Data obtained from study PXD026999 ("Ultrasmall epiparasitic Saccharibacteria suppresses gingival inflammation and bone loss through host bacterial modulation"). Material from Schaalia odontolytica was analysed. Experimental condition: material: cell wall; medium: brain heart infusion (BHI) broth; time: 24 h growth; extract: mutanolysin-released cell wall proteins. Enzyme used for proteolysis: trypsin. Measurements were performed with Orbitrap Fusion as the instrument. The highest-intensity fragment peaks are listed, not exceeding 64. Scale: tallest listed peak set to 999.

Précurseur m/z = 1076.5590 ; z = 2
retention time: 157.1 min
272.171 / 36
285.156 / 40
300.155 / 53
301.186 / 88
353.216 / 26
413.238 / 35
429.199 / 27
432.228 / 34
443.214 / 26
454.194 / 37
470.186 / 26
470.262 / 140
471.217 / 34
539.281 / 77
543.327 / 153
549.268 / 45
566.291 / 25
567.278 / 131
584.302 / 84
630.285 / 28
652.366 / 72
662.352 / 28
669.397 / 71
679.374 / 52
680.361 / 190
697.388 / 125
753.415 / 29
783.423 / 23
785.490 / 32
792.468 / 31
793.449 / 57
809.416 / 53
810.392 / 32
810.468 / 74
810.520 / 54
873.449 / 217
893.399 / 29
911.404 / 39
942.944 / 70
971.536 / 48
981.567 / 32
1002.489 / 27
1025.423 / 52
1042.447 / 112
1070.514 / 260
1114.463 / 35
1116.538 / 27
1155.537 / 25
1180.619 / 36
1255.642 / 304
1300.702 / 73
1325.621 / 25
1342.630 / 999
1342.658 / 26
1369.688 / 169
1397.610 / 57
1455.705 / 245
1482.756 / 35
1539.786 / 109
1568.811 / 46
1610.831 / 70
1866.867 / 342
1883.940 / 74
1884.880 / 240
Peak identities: 301.186 is y(3) +PGK | 432.228 is y(4) +M | 873.449 is y(9) | 1002.489 is y(10) +E | 1116.538 is y(11) +N | 1342.630 is y(13) +PE | 1455.705 is y(14) +I | 1568.811 is y(15) +I | 285.156 is b(3) +NGI | 471.217 is b(5) +GE | 584.302 is b(6) +L | 697.388 is b(7) +I | 810.468 is b(8) +I | 1325.621 is y(13)-17 | 454.194 is b(5)-17 | 566.291 is b(6)-18 | 567.278 is b(6)-17 | 679.374 is b(7)-18 | 680.361 is b(7)-17 | 792.468 is b(8)-18 | 793.449 is b(8)-17 | 669.397 is a(7) | 300.155 is int. IGE | 413.238 is int. IGEL | 470.186 is int. PENE
First choice: NGIGELIIPENEPGSSIMPGK
Probability: 90%
Modified residues: none | Backbone bonds with an ion: 10 of 20 | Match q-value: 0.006